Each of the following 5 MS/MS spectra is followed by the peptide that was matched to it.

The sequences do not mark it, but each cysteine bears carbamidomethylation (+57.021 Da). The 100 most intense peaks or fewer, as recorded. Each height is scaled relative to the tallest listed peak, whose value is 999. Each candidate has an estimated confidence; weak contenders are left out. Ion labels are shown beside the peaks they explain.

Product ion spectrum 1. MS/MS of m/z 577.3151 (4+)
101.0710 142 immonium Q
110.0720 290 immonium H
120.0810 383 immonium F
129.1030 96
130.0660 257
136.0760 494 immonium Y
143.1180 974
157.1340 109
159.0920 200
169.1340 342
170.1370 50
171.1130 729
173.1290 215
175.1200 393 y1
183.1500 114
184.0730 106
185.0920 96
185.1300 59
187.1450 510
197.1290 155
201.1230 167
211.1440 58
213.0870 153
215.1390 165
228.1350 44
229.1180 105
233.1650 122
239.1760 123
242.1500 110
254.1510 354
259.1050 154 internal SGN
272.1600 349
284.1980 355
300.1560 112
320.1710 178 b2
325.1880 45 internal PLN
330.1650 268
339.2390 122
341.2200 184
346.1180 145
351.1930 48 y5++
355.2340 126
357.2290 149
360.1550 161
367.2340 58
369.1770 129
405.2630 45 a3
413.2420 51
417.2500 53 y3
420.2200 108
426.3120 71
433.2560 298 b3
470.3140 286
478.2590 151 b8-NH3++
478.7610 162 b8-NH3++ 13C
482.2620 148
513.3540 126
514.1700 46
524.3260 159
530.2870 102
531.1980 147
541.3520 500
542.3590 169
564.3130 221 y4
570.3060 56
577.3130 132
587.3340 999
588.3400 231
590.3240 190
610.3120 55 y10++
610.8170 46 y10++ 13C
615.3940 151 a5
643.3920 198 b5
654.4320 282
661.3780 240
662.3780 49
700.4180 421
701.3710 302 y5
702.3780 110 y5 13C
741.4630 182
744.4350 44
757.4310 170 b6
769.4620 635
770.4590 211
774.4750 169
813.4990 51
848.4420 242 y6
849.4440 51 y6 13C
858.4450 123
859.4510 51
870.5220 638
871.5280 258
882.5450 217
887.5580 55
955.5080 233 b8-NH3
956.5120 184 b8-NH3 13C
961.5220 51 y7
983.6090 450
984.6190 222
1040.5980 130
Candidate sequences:
* YRIPLNQSLSGNLFHFLER via the M+2 peak [high, 98%]

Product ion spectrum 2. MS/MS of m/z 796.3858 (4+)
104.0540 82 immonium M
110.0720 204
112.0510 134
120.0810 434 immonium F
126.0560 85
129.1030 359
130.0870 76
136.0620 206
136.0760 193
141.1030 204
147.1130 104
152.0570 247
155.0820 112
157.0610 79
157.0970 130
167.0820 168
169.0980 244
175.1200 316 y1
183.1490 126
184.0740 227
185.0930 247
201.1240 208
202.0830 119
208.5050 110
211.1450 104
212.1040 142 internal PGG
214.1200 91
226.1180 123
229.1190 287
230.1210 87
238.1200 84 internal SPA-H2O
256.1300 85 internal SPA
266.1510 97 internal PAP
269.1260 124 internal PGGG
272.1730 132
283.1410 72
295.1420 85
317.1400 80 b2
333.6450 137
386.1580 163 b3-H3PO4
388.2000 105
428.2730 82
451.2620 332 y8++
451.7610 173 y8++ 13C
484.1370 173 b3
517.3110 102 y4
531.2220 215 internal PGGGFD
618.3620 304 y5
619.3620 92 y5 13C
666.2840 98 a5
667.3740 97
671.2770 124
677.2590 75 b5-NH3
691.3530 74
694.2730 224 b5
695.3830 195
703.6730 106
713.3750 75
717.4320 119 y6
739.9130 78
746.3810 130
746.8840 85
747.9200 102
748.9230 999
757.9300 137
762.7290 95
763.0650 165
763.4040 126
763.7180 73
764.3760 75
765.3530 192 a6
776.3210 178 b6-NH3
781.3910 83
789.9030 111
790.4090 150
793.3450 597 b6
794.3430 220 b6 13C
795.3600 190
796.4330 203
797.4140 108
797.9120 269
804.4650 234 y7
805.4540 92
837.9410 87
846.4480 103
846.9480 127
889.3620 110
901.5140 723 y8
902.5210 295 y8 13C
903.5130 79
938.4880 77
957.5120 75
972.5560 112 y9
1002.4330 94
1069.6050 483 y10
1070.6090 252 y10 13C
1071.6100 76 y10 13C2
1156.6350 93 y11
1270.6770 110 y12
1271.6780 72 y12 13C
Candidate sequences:
* CRS(ph)PIVPGGGFDGTMSIVNSPAPSVTTLQR via the M+1 peak [fairly high, 90%]

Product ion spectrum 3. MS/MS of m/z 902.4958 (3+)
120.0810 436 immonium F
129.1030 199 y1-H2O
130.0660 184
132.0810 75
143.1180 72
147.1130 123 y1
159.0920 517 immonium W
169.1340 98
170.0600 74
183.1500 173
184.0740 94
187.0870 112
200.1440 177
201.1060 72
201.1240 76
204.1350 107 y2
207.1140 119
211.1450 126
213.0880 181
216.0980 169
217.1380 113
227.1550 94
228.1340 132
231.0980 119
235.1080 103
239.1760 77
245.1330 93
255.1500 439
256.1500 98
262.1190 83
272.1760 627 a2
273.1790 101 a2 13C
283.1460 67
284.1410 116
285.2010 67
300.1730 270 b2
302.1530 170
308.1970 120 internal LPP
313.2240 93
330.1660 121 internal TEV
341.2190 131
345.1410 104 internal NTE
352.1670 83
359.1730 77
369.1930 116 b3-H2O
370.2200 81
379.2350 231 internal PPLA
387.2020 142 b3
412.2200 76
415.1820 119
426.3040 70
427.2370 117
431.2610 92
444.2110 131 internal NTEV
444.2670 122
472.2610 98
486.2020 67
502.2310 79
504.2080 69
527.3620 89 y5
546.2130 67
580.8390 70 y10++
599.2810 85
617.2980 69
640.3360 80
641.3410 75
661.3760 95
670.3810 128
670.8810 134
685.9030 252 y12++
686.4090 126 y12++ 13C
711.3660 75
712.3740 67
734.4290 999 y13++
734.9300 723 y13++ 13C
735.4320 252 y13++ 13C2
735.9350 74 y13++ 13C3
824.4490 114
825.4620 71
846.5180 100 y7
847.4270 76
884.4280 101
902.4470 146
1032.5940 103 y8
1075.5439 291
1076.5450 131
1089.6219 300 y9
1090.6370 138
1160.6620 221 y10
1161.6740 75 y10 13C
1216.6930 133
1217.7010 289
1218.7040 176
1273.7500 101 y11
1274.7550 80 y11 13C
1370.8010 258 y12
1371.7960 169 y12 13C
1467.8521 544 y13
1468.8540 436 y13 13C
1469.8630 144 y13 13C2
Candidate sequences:
* WLSFFNTEVLPPLAGWYRPLLGK via the M+1 peak [fairly high, 95%]

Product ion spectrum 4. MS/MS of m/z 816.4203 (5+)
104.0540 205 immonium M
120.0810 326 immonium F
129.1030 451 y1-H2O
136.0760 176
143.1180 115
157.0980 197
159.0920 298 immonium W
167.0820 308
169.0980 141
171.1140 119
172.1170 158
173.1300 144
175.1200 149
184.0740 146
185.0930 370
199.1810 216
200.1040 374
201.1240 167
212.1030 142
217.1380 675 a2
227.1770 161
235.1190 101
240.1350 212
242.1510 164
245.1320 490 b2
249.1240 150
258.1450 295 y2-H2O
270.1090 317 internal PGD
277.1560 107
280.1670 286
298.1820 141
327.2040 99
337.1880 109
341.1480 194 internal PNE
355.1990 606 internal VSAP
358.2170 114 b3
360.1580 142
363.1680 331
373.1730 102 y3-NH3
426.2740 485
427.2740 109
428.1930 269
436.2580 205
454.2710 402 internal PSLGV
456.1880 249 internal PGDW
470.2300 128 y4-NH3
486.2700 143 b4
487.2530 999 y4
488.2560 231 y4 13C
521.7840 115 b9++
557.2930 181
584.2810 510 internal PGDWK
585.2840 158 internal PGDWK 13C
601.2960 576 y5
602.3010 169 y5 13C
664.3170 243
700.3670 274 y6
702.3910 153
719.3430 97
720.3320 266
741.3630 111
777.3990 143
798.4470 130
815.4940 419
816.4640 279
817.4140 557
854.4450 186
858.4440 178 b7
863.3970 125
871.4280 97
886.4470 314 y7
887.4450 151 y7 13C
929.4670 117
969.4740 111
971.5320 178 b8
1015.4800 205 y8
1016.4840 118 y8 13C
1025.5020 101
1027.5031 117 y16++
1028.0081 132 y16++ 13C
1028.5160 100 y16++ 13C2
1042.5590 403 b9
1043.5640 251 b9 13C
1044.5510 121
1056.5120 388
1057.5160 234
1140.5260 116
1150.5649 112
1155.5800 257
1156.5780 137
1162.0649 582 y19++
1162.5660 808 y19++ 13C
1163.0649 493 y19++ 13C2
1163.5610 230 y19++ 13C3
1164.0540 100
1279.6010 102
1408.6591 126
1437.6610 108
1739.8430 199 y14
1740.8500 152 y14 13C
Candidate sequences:
* MLLQKEDLAVSAPSLGVPGDWKPHFETIEWVNPNEK via the M+3 peak [fairly high, 90%]

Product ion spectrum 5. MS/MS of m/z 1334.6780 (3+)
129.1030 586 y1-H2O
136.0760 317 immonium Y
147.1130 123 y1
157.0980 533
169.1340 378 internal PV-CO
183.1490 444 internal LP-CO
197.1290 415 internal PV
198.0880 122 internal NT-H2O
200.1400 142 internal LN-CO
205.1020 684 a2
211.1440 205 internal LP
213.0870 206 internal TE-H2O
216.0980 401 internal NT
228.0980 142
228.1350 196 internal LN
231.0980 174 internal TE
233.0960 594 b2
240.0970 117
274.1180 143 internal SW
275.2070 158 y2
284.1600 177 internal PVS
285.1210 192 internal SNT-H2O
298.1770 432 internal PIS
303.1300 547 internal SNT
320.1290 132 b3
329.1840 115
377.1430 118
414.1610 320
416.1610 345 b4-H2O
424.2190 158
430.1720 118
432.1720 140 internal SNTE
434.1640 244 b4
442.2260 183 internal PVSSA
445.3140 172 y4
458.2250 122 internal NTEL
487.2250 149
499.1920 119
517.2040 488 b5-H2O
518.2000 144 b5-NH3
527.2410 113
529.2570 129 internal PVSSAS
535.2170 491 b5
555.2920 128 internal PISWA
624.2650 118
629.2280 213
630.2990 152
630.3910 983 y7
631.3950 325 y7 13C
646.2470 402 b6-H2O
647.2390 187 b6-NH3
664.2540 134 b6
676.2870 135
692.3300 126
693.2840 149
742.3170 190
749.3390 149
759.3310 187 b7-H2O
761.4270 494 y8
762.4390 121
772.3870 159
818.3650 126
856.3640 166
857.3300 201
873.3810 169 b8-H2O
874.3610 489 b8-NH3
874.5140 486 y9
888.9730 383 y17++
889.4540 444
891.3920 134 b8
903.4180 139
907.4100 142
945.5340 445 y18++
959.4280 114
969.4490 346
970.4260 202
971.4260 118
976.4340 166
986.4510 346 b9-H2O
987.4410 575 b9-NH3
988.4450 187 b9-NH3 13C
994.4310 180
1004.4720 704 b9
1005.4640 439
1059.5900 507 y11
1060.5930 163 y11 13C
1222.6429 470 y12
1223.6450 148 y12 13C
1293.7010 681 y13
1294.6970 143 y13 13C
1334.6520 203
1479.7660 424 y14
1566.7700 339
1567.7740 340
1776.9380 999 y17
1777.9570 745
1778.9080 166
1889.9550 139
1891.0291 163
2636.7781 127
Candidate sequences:
* TMSNTELNLPVSSASYGSASILPISWAYNALMGGAGLKK via the M+2 peak [high, 99%]

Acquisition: Organism of origin: Neurospora crassa. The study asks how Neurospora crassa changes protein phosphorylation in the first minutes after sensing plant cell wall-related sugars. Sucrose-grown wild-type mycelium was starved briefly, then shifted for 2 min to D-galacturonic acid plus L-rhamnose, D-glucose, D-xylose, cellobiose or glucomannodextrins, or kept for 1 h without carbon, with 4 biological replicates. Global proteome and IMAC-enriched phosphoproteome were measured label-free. Proteolysis: trypsin. Data acquired on Q Exactive.